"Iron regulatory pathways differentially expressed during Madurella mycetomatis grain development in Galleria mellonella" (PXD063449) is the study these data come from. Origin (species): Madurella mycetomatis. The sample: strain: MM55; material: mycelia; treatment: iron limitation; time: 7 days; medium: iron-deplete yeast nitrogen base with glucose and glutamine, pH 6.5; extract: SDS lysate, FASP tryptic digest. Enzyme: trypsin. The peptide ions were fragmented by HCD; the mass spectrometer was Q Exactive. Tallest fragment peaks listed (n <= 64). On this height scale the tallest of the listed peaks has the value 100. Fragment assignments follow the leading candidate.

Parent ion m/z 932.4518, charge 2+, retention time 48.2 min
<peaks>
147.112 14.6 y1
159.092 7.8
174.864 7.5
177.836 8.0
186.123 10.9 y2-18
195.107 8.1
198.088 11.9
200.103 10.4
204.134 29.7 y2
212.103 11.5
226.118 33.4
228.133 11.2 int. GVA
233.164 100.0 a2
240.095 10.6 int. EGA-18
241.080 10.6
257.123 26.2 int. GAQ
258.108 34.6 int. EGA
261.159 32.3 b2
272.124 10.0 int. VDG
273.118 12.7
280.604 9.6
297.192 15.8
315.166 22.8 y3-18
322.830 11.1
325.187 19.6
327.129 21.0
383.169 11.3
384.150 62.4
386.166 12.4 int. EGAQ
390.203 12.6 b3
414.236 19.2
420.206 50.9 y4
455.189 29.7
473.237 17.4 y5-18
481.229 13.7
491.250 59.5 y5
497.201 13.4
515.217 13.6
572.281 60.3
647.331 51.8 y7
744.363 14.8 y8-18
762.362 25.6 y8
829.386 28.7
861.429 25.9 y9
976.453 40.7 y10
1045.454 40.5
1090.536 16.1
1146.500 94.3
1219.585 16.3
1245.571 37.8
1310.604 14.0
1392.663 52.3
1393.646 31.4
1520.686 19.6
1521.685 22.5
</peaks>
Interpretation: FIEGAQEIDVDGVASEGK
Match probability: 0.99
Modifications: none | Chemical formula: C80H126N20O31 | Calculated mass: 1862.8898 Da | Cleavages seen: 10 of 17 | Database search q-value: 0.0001 | Taxon: Madurella mycetomatis | Neutral mass: 1862.889 Da | Order taken from the database: F1-I2, G4-I8, G12-V13, S15-E16